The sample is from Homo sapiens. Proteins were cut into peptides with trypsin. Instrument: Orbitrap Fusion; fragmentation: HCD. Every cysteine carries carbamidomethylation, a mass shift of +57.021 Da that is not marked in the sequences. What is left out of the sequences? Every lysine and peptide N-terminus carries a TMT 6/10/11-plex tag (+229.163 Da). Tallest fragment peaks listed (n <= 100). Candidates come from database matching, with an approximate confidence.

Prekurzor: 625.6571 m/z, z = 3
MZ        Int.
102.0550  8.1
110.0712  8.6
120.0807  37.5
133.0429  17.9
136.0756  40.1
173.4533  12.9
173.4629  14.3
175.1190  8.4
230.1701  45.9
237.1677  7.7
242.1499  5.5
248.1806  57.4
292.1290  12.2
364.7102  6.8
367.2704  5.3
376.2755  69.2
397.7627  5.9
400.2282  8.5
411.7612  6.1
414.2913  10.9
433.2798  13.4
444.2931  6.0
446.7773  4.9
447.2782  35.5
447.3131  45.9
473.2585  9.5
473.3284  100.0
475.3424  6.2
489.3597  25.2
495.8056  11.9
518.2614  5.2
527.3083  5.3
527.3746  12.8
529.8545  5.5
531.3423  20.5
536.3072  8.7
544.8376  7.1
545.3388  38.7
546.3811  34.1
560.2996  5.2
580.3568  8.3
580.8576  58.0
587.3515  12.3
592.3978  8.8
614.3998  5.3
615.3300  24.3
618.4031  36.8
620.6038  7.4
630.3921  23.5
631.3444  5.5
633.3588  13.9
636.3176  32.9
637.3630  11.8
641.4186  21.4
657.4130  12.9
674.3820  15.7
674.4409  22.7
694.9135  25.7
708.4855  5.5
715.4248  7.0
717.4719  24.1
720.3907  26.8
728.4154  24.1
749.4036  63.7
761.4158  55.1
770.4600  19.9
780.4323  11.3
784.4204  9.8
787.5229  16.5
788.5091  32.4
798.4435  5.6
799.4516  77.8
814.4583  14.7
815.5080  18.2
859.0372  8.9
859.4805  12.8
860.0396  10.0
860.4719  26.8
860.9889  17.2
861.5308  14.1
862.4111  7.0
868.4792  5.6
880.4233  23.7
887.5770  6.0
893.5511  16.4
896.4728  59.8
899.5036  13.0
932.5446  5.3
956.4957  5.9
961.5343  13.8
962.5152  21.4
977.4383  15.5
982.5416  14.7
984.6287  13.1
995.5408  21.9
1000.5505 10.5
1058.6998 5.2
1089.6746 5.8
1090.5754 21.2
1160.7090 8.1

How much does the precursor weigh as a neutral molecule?
Using (m/z − 1.00728) × 3, the mass is 1873.949 Da.

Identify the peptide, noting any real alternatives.
ENYLFVCSCPK
Confidence: 0.99
Alternative assignments: none close

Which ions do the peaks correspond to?
473.3284 = y2+; 376.2755 = y1+; 749.4036 = b4+; 896.4728 = b5+; 230.1701 = tag ion; 136.0756 = imm Y; 120.0807 = imm F; 636.3176 = b3+; 720.3907 = y4+; 880.4233 = y5+; 995.5408 = b6+; 133.0429 = imm C(cam); 633.3588 = y3+; 473.2585 = b2+; 102.0550 = imm E; 237.1677 = y2++; 862.4111 = y5-H2O+; 868.4792 = a5+
Probably co-isolated: AQADLAYQLQVAK, charge 3, m/z 626.37; its peaks: 447.3131 = y2+; 546.3811 = y3+; 615.3300 = b4+; 674.4409 = y4+; 728.4154 = b5+; 787.5229 = y5+; 799.4516 = b6+; 962.5152 = b7+; 1090.5754 = b8+